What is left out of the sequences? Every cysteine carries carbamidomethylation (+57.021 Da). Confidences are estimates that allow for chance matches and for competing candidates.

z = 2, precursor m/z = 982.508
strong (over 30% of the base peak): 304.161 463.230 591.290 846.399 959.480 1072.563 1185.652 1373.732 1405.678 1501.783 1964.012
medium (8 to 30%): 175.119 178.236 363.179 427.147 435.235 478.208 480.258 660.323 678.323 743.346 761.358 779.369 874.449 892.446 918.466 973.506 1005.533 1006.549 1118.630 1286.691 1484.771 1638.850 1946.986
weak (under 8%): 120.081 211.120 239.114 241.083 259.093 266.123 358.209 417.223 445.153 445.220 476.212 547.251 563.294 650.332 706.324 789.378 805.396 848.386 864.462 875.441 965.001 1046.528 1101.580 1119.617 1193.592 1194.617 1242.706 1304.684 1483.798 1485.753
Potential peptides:
* [Gln->pyro-Glu]-QLTHQSTLLLGELAGDER (prob. 0.99)
Chemical formula: C84H138N24O30
Calculated monoisotopic mass: 1963.0011 Da
Matched intensity: 79%
From protein: Shootin-1-like (LOC113494772, A0A7E5VL72)
Order not shown by the fragments: Q1-T3, G15-D16
Peaks accounted for:
175.119: y1
211.120: TH-CO internal
239.114: TH internal
266.123: HQ internal
304.161: y2
435.235: a4
445.220: b4-H2O
463.230: b4
476.212: y4
480.258: LTHQ internal
547.251: y5
563.294: a5
591.290: b5
660.323: y6
678.323: b6
761.358: b7-H2O
779.369: b7
789.378: y7
846.399: y8
864.462: a8
874.449: b8-H2O
875.441: b8-NH3
892.446: b8
918.466: y17-NH3++
959.480: y9
973.506: prec-H2O++
1005.533: b9
1072.563: y10
1101.580: b10-NH3
1118.630: b10
1185.652: y11
1286.691: y12
1304.684: b12
1373.732: y13
1483.798: y14-H2O
1484.771: y14-NH3
1501.783: y14
1638.850: y15
1964.012: prec

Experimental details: The study's record names Spodoptera frugiperda and Trichoplusia ni. Sample details: strain: High Five; material: cells; extract: tryptic peptides, high pH reversed-phase prefractionated; method: MaxQuant Andromeda peak list, HCD FTMS. The proteins were cleaved with trypsin. Note that fragments of known charge are reported as if singly charged.